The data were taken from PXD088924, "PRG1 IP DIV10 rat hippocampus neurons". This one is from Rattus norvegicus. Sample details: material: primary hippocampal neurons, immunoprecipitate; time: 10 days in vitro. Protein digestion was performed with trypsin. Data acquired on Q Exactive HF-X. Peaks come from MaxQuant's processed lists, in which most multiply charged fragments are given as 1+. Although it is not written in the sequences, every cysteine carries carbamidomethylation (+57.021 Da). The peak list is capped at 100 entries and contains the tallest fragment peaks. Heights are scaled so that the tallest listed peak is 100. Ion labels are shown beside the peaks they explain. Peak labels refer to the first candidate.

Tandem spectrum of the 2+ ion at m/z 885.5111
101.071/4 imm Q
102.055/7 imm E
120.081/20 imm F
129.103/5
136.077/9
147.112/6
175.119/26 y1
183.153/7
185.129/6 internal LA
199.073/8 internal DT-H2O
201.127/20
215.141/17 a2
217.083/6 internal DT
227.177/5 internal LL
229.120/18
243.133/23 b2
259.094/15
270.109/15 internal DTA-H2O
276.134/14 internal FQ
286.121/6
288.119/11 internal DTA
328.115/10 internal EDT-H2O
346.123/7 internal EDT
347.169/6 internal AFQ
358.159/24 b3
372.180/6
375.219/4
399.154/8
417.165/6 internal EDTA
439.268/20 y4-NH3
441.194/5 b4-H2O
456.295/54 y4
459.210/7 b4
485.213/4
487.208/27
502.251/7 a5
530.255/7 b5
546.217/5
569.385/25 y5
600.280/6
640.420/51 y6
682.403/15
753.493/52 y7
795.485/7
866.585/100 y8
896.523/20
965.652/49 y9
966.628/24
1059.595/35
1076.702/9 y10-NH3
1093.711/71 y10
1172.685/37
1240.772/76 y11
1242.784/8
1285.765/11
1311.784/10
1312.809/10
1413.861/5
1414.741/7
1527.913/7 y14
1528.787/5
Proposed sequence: LEDTAFQVLLALPLAR, 99%
PTMs: none
Formula: C82H136N20O23
Precursor mass error: -0.6 ppm
Cleavages seen: 12 of 15
Taxon: Rattus norvegicus
Precursor neutral mass: 1769.008 Da
Order taken from the database: L1-E2, P13-A15